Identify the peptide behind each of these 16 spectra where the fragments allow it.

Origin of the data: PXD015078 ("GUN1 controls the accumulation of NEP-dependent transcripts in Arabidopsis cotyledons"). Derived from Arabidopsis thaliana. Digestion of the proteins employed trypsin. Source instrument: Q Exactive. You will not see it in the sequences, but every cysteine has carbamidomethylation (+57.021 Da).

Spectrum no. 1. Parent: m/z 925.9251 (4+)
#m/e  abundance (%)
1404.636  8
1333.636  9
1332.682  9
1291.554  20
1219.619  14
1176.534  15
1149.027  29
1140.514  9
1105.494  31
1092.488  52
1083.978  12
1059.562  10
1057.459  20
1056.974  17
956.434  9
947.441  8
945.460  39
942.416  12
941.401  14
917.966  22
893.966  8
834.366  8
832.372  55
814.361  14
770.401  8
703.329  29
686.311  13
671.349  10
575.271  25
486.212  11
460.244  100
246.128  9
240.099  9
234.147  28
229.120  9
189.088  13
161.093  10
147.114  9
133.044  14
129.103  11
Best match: no confident match

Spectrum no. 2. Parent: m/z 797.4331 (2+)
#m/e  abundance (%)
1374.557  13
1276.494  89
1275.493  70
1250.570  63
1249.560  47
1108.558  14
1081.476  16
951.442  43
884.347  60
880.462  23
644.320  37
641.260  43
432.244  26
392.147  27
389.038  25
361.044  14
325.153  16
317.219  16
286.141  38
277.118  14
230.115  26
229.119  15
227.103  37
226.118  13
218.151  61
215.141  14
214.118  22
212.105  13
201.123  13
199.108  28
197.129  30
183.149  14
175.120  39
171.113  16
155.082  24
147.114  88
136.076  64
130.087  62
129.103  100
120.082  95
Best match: no confident match

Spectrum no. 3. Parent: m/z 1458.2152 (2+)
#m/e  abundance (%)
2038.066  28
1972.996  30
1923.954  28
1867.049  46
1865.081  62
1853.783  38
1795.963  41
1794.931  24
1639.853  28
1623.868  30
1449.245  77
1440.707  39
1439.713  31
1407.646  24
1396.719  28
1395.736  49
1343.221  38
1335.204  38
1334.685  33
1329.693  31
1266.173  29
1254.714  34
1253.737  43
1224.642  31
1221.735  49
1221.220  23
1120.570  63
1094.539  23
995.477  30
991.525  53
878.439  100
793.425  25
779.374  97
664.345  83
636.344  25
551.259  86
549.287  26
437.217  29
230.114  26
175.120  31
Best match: none found

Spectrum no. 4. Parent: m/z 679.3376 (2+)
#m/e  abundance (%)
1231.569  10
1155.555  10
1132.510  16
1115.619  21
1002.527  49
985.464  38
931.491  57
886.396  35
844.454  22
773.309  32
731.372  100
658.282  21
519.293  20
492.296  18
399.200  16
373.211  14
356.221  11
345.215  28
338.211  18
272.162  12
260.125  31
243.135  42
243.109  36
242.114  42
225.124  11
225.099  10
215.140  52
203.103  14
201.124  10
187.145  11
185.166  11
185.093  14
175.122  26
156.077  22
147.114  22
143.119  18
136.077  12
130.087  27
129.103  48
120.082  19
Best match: unassigned

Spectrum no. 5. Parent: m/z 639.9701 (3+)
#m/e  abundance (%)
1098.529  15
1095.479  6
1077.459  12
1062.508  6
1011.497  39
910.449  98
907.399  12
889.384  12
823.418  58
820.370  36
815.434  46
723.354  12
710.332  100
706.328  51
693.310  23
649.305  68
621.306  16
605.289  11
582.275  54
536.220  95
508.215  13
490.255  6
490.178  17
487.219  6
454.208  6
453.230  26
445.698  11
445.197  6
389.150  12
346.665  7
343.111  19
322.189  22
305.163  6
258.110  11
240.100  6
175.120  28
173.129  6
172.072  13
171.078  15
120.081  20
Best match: IGISEDEYTSDTVFWR [0.75]; else something unlisted [0.25]
Fragment ions: 175.120: y1; 823.418: y6; 910.449: y7; 1011.497: y8; 907.399: b8; 1095.479: b10; 445.197: int ISED; 120.081: imm(F)

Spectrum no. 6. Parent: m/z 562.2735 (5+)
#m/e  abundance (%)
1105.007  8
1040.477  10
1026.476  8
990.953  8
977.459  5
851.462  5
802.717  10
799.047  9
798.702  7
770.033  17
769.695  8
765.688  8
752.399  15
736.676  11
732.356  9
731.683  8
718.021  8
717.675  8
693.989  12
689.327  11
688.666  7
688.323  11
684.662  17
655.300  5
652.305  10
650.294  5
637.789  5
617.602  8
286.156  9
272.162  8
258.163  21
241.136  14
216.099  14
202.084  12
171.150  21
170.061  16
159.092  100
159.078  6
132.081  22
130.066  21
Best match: unknown

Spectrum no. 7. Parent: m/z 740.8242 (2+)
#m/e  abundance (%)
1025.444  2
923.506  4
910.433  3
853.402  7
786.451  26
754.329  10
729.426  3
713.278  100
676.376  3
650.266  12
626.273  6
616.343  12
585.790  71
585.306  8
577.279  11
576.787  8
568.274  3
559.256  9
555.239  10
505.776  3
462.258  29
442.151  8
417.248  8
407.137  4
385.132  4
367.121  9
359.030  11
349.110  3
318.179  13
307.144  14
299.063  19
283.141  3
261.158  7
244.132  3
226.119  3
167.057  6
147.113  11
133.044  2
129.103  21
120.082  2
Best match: unidentified

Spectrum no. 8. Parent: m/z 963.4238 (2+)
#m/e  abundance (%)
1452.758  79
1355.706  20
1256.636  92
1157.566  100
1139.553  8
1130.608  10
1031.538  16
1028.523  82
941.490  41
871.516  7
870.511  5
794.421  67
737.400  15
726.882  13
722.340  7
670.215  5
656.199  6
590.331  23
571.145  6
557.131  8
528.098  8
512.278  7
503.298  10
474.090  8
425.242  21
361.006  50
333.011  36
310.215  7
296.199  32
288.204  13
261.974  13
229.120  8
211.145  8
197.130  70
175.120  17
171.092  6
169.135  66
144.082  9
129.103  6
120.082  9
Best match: unassigned

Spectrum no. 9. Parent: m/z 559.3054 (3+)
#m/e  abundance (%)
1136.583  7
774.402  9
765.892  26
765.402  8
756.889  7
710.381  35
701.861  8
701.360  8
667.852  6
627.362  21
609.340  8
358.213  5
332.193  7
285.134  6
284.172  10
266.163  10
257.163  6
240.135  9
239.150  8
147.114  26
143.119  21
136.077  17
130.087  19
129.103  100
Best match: KQWSCGKAGVVSLQK [0.90]
Fragment ions: 147.114: y1; 710.381: y13++; 774.402: y14++; 257.163: b2; 765.402: b14++; 129.103: y1-H2O; 130.087: y1-NH3; 701.861: y13-NH3++; 765.892: y14-NH3++; 239.150: b2-H2O; 240.135: b2-NH3; 756.889: b14-NH3++

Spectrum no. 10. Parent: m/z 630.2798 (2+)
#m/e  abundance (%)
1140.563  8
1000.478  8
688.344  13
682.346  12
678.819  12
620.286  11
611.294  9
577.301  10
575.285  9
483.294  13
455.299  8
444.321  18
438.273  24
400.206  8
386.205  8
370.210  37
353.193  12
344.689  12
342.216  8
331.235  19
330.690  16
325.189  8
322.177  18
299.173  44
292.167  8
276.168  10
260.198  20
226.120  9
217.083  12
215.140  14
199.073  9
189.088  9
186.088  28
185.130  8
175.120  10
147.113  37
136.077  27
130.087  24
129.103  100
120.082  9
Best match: none found

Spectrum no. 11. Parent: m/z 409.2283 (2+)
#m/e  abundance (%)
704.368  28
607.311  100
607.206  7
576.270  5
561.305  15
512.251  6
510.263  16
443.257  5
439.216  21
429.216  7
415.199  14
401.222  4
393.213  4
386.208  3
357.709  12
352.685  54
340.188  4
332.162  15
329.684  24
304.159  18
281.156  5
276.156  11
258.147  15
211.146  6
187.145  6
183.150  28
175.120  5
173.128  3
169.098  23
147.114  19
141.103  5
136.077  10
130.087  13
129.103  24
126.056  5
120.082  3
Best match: LPPEFSK [0.25]; else IPPEFSK [0.25]; else something unlisted [0.50]
Fragment ions under the best match: 147.114: y1; 510.263: y4; 607.311: y5; 304.159: y5++; 704.368: y6; 352.685: y6++; 211.146: b2; 129.103: y1-H2O; 130.087: y1-NH3; 183.150: a2; 120.082: imm(F)

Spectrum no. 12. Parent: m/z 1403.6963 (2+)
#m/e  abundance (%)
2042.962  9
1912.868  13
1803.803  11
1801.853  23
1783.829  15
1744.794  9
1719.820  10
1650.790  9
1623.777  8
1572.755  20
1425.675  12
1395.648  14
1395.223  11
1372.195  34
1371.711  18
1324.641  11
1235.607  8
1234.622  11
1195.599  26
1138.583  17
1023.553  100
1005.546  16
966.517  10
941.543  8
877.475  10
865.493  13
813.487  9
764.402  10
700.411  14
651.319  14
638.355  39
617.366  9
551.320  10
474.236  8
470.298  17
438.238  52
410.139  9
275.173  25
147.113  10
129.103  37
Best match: no peptide assigned

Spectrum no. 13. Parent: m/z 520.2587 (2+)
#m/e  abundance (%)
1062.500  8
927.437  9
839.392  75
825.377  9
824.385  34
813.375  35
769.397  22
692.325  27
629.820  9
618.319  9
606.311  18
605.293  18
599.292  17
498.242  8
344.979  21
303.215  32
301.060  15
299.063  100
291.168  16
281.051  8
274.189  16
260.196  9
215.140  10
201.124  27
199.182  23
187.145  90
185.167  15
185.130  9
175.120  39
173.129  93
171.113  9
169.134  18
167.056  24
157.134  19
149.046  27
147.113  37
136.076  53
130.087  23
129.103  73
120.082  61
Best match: TVFSSDEVR [0.90]
Fragment ions: 175.120: y1; 274.189: y2; 605.293: y5; 692.325: y6; 839.392: y7; 201.124: b2; 173.129: a2; 120.082: imm(F)

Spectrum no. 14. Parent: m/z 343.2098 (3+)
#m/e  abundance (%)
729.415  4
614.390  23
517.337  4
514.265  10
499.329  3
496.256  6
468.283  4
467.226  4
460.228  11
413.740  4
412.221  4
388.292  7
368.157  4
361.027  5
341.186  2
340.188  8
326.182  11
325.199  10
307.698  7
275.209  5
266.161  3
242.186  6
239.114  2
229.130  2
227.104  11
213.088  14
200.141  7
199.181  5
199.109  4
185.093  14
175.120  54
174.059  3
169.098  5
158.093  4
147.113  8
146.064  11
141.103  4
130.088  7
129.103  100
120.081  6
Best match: none found

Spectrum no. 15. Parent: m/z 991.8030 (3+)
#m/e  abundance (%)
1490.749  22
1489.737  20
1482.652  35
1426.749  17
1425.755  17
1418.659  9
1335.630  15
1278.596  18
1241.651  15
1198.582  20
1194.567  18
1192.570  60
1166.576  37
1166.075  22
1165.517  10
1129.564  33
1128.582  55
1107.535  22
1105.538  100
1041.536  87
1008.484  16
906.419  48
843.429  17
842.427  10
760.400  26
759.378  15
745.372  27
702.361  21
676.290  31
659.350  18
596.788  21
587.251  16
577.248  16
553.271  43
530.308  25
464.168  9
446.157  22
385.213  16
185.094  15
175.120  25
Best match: unassigned

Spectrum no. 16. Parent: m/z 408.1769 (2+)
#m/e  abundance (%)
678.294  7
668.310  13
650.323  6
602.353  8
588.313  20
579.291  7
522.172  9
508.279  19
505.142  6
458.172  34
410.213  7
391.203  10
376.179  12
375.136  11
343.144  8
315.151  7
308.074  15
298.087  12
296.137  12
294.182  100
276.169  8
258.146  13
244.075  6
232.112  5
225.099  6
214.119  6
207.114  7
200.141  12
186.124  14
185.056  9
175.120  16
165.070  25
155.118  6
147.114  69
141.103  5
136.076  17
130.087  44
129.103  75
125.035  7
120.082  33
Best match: unidentified